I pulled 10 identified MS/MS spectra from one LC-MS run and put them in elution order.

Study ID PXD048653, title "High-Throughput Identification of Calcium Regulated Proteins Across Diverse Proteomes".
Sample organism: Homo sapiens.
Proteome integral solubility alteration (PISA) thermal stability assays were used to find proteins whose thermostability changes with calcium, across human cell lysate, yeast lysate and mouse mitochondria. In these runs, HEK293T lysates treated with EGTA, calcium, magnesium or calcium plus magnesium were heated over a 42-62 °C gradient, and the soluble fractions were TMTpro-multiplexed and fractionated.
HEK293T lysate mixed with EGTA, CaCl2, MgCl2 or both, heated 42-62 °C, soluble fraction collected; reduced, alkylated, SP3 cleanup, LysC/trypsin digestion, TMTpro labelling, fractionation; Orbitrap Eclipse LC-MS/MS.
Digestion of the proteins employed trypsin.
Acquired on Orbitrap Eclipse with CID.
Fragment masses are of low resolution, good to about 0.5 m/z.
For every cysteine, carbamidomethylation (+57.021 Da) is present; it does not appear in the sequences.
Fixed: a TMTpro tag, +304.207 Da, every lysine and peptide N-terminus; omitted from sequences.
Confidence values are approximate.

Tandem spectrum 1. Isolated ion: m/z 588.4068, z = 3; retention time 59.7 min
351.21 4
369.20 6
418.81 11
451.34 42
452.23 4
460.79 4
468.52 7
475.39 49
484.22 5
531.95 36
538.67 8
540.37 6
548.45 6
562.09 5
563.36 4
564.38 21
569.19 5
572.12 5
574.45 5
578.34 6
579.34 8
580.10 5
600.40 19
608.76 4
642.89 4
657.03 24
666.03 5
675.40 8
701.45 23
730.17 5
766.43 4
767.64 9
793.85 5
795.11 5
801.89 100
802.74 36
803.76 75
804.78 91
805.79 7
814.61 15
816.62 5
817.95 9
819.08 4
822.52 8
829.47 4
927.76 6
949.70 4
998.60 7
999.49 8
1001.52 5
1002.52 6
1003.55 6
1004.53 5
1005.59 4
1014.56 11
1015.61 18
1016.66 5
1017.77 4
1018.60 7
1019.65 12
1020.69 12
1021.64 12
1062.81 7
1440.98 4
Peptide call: LVKLHIK
Reliability: good
Chemical formula: C65[13C]21H150N14[15N]6O17; Calculated mass: 1762.2014 Da; Mass error: -1.6 ppm; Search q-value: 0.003; Taxon: Homo sapiens; Residues the ladder does not order: L1-K3
Peak assignments: y3++ at 351.21; y1 at 451.34; y1 13C at 452.23; b3++ at 475.39; b4++ at 531.95; y2 at 564.38; b5++ at 600.40; b6++ at 657.03; y3 at 701.45; y4 at 814.61; b3 at 949.70; b4 at 1062.81

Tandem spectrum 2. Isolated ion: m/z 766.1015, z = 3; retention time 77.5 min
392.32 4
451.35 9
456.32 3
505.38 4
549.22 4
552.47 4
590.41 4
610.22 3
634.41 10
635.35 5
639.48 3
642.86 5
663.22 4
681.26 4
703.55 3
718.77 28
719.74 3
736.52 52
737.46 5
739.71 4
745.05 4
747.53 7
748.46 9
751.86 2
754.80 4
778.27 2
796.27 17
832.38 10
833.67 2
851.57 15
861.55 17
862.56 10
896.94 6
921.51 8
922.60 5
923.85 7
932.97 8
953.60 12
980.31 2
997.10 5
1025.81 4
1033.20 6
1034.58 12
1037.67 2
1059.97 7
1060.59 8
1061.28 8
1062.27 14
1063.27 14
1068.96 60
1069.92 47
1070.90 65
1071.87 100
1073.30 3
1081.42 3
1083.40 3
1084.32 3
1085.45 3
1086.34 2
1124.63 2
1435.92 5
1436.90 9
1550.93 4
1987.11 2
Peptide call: SLELNPNNSTAMLRK
Reliability: good
Chemical formula: C86[13C]14H172N24[15N]4O30S; Calculated mass: 2295.2866 Da; Mass error: -1.7 ppm; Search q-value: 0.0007; Taxon: Homo sapiens; Residues the ladder does not order: P6-A11, M12-R14
Peak assignments: b1 at 392.32; y1 at 451.35; b2 at 505.38; y2-NH3 at 590.41; b3 at 634.41; b3 13C at 635.35; y3-NH3 at 703.55; y10++ at 718.77; b4 at 747.53; y12++ at 832.38; y4 at 851.57; b5 at 861.55; b5 13C at 862.56; y10 at 1435.92

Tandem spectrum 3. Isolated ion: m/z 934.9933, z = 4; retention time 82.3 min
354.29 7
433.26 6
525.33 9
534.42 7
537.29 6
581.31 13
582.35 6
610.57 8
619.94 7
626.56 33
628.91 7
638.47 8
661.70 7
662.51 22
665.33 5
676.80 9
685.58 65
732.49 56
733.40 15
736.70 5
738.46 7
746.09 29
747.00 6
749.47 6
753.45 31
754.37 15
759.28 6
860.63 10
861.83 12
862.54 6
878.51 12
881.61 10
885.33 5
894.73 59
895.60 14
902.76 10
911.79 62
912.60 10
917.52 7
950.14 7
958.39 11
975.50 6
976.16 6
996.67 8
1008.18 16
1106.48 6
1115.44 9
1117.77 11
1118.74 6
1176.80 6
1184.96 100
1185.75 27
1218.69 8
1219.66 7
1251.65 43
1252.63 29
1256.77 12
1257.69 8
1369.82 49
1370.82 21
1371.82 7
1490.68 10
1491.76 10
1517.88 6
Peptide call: QTPTPPTTQLPQQVQPSLPAAPSADQPQQQPR
Reliability: good
Chemical formula: C156[13C]7H263N45[15N]2O53; Calculated mass: 3735.9505 Da; Mass error: -1.7 ppm; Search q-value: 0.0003; Taxon: Homo sapiens; Residues the ladder does not order: T2-T4, P5-Q9, P11-Q13, P16-L18, P19-A21, P22-A24, P27-R32
Peak assignments: b1 at 433.26; y11++ at 626.56; b9++ at 628.91; y5-H2O at 638.47; b10++ at 685.58; b4 at 732.49; b4 13C at 733.40; y14++ at 746.09; y6 at 753.45; y6 13C at 754.37; y7 at 881.61; y17++ at 894.73; b14++ at 911.79; y18++ at 958.39; y8 at 996.67; y19++ at 1008.18; b18-H2O++ at 1115.44; y22++ at 1184.96; y11 at 1251.65; y11 13C at 1252.63; b9 at 1256.77; b9 13C at 1257.69; b10 at 1369.82; b10 13C at 1370.82; y14 at 1490.68; y14 13C at 1491.76

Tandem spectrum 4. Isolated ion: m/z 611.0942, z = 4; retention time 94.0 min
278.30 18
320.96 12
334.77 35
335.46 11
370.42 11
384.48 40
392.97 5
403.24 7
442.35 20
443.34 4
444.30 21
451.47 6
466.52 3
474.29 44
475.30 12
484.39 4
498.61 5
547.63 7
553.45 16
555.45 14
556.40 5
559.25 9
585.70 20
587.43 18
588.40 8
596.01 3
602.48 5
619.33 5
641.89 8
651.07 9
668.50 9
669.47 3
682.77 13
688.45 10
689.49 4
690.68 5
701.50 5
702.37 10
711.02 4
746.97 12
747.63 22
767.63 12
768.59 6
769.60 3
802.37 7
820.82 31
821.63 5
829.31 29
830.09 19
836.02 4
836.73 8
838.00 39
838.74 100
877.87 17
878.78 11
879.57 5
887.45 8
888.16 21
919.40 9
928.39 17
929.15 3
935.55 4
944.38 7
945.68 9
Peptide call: HLLVPERETLFNTLANNR
Reliability: firm
Chemical formula: C102[13C]7H178N30[15N]2O31; Calculated mass: 2440.3511 Da; Mass error: -1.4 ppm; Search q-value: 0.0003; Taxon: Homo sapiens; Residues the ladder does not order: P5-T9, N16-R18
Peak assignments: b2++ at 278.30; b3++ at 334.77; b4++ at 384.48; y3 at 403.24; b1 at 442.35; b1 13C at 443.34; y4 at 474.29; y4 13C at 475.30; b2 at 555.45; b2 13C at 556.40; y14+++ at 559.25; y5 at 587.43; y5 13C at 588.40; b3 at 668.50; b3 13C at 669.47; y6 at 688.45; y6 13C at 689.49; b9++ at 690.68; b10++ at 746.97; b4 at 767.63; b4 13C at 768.59; b11++ at 820.82; y14++ at 838.00; b12++ at 877.87; y15++ at 887.45; b13++ at 928.39

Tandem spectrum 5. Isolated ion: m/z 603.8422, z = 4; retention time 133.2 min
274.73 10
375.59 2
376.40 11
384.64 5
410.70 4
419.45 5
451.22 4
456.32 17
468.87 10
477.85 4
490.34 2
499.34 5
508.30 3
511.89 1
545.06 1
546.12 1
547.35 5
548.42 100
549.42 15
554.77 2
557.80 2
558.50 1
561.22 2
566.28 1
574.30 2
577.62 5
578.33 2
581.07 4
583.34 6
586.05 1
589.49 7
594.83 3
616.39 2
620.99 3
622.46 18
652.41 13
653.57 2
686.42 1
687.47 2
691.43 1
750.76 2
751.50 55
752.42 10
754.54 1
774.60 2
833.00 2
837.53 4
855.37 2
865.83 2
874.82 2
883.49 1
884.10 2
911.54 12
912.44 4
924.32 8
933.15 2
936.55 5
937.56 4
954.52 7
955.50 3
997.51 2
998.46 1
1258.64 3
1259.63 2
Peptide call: EFAVCPSYPPIVTVPK
Reliability: good
Chemical formula: C101[13C]14H180N20[15N]4O29S; Calculated mass: 2411.3420 Da; Mass error: -0.9 ppm; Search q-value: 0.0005; Taxon: Homo sapiens; Residues the ladder does not order: E1-A3, P6-Y8, P9-V12, T13-V14
Peak assignments: y2++ at 274.73; b4++ at 376.40; y1 at 451.22; b5++ at 456.32; y2 at 548.42; y2 13C at 549.42; b8-H2O++ at 620.99; b3 at 652.41; b3 13C at 653.57; b4 or y11++ at 751.50; b11-H2O++ at 774.60; b12++ at 833.00; b5 at 911.54; b5 13C at 912.44; b14++ at 933.15; b8 at 1258.64; b8 13C at 1259.63

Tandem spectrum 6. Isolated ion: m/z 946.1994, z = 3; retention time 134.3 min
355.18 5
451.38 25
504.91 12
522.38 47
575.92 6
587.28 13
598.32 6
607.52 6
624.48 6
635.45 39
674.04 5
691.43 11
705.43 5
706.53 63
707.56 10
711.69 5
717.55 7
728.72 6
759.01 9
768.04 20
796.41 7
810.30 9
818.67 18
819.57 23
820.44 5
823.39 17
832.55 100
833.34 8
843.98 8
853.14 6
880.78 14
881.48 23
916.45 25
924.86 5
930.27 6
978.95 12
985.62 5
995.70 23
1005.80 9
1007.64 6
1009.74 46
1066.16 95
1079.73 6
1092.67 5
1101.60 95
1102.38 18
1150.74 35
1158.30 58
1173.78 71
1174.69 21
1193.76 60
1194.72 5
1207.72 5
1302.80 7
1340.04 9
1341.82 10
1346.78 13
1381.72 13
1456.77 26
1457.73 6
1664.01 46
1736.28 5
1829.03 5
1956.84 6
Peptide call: RFSTPDAAPVSTEPAWLALAK
Reliability: firm
Chemical formula: C118[13C]14H208N28[15N]4O36; Calculated mass: 2835.5780 Da; Mass error: -0.6 ppm; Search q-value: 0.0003; Taxon: Homo sapiens; Residues the ladder does not order: R1-T4, P5-D6
Peak assignments: y1 at 451.38; b6++ at 504.91; y2 at 522.38; b8++ at 575.92; y8++ at 587.28; b9++ at 624.48; y3 at 635.45; b10++ at 674.04; y4 at 706.53; y4 13C at 707.56; b11++ at 717.55; b12-H2O++ at 759.01; b12++ at 768.04; b4 at 796.41; y5 at 819.57; y5 13C at 820.44; b13-H2O++ at 823.39; b13++ at 832.55; y13++ at 843.98; b14++ at 880.78; b15++ at 916.45; y6 at 1005.80; b16++ at 1009.74; b17++ at 1066.16; b7 at 1079.73; b18-H2O++ at 1092.67; b18++ at 1101.60; b8 at 1150.74; b19++ at 1158.30; y8 at 1173.78; y8 13C at 1174.69; b20++ at 1193.76; y9 at 1302.80; b10 at 1346.78; b13 at 1664.01; y15 at 1829.03

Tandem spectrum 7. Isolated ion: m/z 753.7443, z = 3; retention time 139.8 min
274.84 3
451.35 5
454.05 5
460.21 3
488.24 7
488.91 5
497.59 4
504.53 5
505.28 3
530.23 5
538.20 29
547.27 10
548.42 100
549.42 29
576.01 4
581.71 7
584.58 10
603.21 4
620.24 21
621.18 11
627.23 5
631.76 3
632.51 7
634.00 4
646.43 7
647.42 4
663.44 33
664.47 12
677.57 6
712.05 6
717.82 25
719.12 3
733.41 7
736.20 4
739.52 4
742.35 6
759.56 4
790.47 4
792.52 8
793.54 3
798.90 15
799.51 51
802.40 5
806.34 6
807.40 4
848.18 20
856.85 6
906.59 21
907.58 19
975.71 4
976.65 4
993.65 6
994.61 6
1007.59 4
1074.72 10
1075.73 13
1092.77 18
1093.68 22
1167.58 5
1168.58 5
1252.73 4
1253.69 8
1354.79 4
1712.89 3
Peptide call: VIELFSVCTNEDPK
Reliability: firm
Chemical formula: C88[13C]14H165N19[15N]4O31S; Calculated mass: 2258.2114 Da; Mass error: -0.1 ppm; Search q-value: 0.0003; Taxon: Homo sapiens; Residues the ladder does not order: V1-L4, F5-S6, T9-N10
Peak assignments: y2++ at 274.84; y1 at 451.35; y6++ at 504.53; b7-H2O++ at 538.20; b7++ at 547.27; y2 at 548.42; y2 13C at 549.42; y7++ at 584.58; y8++ at 634.00; y3 at 663.44; y3 13C at 664.47; b4 at 759.56; y4 at 792.52; y4 13C at 793.54; b11++ or y11-NH3++ at 798.90; b5 or y5 at 906.59; b6-H2O at 975.71; b6 at 993.65; y6 at 1007.59; b7-H2O at 1074.72; b7 at 1092.77; y7 at 1167.58; y7 13C at 1168.58; b8 at 1252.73

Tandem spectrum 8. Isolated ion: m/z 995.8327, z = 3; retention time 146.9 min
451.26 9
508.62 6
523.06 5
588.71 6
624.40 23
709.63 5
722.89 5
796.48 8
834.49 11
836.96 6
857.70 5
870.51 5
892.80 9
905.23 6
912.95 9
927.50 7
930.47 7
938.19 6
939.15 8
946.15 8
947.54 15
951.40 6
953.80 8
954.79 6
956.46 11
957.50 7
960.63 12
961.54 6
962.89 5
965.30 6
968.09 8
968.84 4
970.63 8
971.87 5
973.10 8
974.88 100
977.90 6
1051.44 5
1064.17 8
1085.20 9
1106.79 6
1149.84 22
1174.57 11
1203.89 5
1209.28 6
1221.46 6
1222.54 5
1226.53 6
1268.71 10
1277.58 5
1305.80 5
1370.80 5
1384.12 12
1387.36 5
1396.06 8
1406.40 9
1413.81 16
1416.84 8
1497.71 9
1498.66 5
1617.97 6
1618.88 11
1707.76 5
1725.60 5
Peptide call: GFDPLLVEEALEM(+15.99)HQCSEEK
Reliability: firm
Chemical formula: C117[13C]14H207N27[15N]4O43S2; Calculated mass: 2984.4757 Da; Mass error: +0.2 ppm; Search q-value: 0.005; Taxon: Homo sapiens; Residues the ladder does not order: G1-D3, P4-L5, E8-L11, S17-E19
Peak assignments: y1 at 451.26; b3 at 624.40; y4 at 796.48; b5 at 834.49; b6 at 947.54; b14++ at 951.40; y5 at 956.46; y5 13C at 957.50; y13++ at 970.63; y7 at 1221.46; y7 13C at 1222.54; y9 at 1497.71; y9 13C at 1498.66; b12 at 1617.97

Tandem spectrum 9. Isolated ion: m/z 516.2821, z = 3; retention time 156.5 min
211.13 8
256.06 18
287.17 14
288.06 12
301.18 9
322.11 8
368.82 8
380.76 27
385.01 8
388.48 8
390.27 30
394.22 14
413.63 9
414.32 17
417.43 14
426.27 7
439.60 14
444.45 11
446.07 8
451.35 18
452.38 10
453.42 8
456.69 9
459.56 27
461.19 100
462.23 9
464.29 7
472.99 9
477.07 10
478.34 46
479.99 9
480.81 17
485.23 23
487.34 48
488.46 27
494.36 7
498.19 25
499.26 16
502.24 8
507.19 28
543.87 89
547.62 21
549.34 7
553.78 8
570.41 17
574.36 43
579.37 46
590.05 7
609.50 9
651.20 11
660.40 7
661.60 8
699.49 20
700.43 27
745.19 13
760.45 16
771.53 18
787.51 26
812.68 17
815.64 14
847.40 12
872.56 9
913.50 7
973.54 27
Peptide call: TFFSWLASQR
Reliability: firm
Chemical formula: C67[13C]7H108N16[15N]2O18; Calculated mass: 1545.8265 Da; Mass error: -1.3 ppm; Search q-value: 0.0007; Taxon: Homo sapiens; Residues the ladder does not order: T1-F3, S8-R10
Peak assignments: y6++ at 380.76; y3 at 390.27; y4 at 461.19; y4 13C at 462.23; b5-H2O++ at 478.34; b5++ at 487.34; b6++ at 543.87; b7-H2O++ at 570.41; y5 at 574.36; b7++ at 579.37; b3 at 700.43; y6 at 760.45; b4 at 787.51; y7 at 847.40; b5 at 973.54

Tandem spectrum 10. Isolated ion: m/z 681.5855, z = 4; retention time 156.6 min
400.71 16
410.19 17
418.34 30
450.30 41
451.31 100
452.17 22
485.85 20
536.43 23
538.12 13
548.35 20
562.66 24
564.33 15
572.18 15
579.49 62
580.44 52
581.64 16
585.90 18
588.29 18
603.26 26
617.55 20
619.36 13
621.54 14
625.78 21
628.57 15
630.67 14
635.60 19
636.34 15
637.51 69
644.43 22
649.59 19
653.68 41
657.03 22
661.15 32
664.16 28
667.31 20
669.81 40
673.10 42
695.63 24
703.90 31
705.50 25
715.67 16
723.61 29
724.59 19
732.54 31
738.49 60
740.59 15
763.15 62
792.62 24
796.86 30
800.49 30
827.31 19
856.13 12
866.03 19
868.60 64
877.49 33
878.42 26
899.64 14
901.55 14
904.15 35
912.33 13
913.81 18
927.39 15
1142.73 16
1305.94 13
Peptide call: LPIGDVATQYFADRDM(+15.99)FCAGR
Reliability: good
Chemical formula: C113[13C]7H184N30[15N]2O36S2; Calculated mass: 2722.3168 Da; Mass error: -1.4 ppm; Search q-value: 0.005; Taxon: Homo sapiens; Residues the ladder does not order: P2-I3, G4-D5, Y10-R21
Peak assignments: b1 at 418.34; b3 at 628.57; b10-H2O++ at 673.10; y12++ at 763.15; b5 at 800.49; y13++ at 827.31; y14++ at 877.49; b6 at 899.64